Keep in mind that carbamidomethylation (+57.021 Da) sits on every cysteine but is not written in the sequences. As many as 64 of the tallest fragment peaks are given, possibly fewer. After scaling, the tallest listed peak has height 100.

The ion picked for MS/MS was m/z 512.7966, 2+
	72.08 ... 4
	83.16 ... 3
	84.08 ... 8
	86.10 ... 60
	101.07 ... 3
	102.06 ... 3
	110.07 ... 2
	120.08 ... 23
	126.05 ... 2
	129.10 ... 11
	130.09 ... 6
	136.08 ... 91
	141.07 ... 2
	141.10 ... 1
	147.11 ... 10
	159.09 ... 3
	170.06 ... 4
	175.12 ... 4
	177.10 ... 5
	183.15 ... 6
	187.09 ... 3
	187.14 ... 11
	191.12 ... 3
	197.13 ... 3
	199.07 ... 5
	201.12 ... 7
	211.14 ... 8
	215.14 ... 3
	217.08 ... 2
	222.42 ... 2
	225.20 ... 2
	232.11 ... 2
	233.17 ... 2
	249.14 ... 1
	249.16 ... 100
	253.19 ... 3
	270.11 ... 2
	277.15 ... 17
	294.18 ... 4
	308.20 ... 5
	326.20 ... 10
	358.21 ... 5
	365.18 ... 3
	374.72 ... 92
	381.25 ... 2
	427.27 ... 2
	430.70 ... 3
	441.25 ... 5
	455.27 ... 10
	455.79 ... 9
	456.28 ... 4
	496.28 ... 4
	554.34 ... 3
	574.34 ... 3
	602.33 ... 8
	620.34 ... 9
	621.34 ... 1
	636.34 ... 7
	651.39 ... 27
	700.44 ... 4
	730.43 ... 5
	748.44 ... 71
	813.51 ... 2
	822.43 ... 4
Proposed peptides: {"YLPPLFFK": "99%"}
Modifications: none | Molecular formula: C55H77N9O10 | Precursor error: -0.7 ppm | Explained intensity: 79% | Backbone bonds with an ion: 6 of 7 | From protein: DUF19 domain-containing protein (PSYICH_LOCUS6243, A0A9P0GD46) | Taxon: Psylliodes chrysocephalus | Residues whose order the peaks leave open: Y1-L2
Assigned peaks:
	72.08 ... 4 = ?
	83.16 ... 3 = ?
	84.08 ... 8 = K-NH3 immonium
	86.10 ... 60 = L/I immonium
	101.07 ... 3 = ?
	102.06 ... 3 = ?
	110.07 ... 2 = ?
	120.08 ... 23 = F immonium
	126.05 ... 2 = ?
	129.10 ... 11 = y1-H2O
	130.09 ... 6 = y1-NH3
	136.08 ... 91 = Y immonium
	141.07 ... 2 = ?
	141.10 ... 1 = ?
	147.11 ... 10 = y1
	159.09 ... 3 = ?
	170.06 ... 4 = ?
	175.12 ... 4 = ?
	177.10 ... 5 = ?
	183.15 ... 6 = int. LP-CO
	187.09 ... 3 = ?
	187.14 ... 11 = ?
	191.12 ... 3 = ?
	197.13 ... 3 = ?
	199.07 ... 5 = ?
	201.12 ... 7 = ?
	211.14 ... 8 = int. LP
	215.14 ... 3 = ?
	217.08 ... 2 = ?
	222.42 ... 2 = ?
	225.20 ... 2 = ?
	232.11 ... 2 = ?
	233.17 ... 2 = ?
	249.14 ... 1 = ?
	249.16 ... 100 = a2
	253.19 ... 3 = ?
	270.11 ... 2 = ?
	277.15 ... 17 = b2
	294.18 ... 4 = y2
	308.20 ... 5 = int. LPP
	326.20 ... 10 = y5²⁺
	358.21 ... 5 = int. PLF
	365.18 ... 3 = ?
	374.72 ... 92 = y6²⁺
	381.25 ... 2 = ?
	427.27 ... 2 = ?
	430.70 ... 3 = ?
	441.25 ... 5 = y3
	455.27 ... 10 = int. PPLF
	455.79 ... 9 = ?
	456.28 ... 4 = ?
	496.28 ... 4 = ?
	554.34 ... 3 = y4
	574.34 ... 3 = ?
	602.33 ... 8 = int. PPLFF
	620.34 ... 9 = ?
	621.34 ... 1 = ?
	636.34 ... 7 = ?
	651.39 ... 27 = y5
	700.44 ... 4 = ?
	730.43 ... 5 = ?
	748.44 ... 71 = y6
	813.51 ... 2 = ?
	822.43 ... 4 = ?

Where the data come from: Species sampled: Psylliodes chrysocephalus. Sample details: material: whole body, adult females (pool of 4). Protein digestion was performed with trypsin. Note that the data were acquired on Q Exactive with HCD fragmentation.